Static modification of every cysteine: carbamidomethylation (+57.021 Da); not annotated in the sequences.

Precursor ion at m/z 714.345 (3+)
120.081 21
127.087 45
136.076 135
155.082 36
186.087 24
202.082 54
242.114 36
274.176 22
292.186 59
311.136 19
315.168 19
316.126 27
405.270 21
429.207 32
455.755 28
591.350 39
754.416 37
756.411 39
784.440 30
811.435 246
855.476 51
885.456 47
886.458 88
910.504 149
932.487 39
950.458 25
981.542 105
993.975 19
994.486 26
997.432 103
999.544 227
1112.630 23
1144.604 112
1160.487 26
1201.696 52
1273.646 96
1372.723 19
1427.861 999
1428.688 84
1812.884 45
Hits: {"GPSSYYNVEYAVGYWIHK(+8)": "high, 99%"}
Modifications: a heavy SILAC label on K18 | Molecular formula: C96[13C]6H137N21[15N]2O28 | Bonds covered: 13 of 17 | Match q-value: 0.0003 | Source protein: Chitinase-3-like protein 2 (CHI3L2, Q15782) | Residues: 238-255 | Observed mass: 2140.013 Da
Explained peaks: 292.186 y2, 405.270 y3, 591.350 y4, 754.416 y5, 811.435 y6, 910.504 y7, 455.755 y7^2, 981.542 y8, 1144.604 y9, 1273.646 y10, 1372.723 y11, 1812.884 y14, 950.458 y15^2, 993.975 y16^2, 155.082 b2, 242.114 b3, 997.432 b9, 1160.487 b10, 274.176 y2-H2O, 311.136 b4-H2O, 127.087 a2, 136.076 immonium Y

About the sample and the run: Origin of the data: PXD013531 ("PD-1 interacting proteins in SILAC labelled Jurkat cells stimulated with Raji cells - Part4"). The origin of the sample is Homo sapiens. Digest: trypsin. The peptides were measured on Orbitrap Fusion Lumos. Fragments with a clear isotope pattern were recalculated as singly charged ions.